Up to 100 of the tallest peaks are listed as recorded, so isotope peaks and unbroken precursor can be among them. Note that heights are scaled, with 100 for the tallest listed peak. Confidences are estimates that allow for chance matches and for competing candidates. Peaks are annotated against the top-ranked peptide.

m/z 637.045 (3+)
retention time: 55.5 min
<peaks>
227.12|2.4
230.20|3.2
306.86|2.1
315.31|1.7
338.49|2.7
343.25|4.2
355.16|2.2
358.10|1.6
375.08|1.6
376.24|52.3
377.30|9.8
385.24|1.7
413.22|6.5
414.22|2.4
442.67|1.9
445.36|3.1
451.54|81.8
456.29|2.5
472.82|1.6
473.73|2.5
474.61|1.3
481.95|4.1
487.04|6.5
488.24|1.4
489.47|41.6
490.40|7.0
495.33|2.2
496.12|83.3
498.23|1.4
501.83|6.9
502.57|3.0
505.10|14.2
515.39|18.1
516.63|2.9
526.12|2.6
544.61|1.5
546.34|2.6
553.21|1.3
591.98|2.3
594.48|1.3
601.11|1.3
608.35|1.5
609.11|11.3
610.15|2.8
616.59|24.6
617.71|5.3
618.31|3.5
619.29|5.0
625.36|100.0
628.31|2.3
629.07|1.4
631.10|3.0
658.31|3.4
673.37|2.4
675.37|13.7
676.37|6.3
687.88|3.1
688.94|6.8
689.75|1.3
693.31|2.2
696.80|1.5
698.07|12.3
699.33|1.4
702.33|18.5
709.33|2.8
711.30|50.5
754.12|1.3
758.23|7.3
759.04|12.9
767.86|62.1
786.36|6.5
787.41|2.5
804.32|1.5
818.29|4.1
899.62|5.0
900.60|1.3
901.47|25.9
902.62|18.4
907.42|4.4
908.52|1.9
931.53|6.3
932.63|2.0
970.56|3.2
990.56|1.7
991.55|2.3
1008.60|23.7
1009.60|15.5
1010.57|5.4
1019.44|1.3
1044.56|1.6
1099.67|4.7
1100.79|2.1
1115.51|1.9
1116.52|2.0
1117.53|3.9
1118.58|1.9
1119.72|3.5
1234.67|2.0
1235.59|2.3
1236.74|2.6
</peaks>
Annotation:
376.24	y1
377.30	y1 13C
451.54	y5++
489.47	y2
490.40	y2 13C
496.12	b8-H2O++
501.83	y6++
505.10	b8++
515.39	b3
609.11	b10-H2O++
675.37	y3
676.37	y3 13C
698.07	y10++
702.33	b11-H2O++ or b11-NH3++
709.33	b5
711.30	b11++
767.86	b12++
901.47	y5
902.62	y5 13C
907.42	b7
908.52	b7 13C
1008.60	b8
1009.60	b8 13C
1234.67	b10
Best candidate: (tmt)-ALTPPPTTPEWIK(tmt)
How sure: 0.99
Chemical formula: C85[13C]8H147N17[15N]2O23
Cleavages seen: 7 of 12
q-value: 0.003
Protein match: Sodium/potassium-transporting ATPase subunit alpha-1 (ATP1A1, P05023)
Position in protein: 79-91
Cleavage: one end was not made by the enzyme

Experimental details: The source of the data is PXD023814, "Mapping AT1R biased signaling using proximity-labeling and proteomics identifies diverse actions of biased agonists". Organism: Homo sapiens. Cleavage enzyme: trypsin. Fragmentation type: CID. Fragment masses are of low resolution, good to about 0.5 m/z.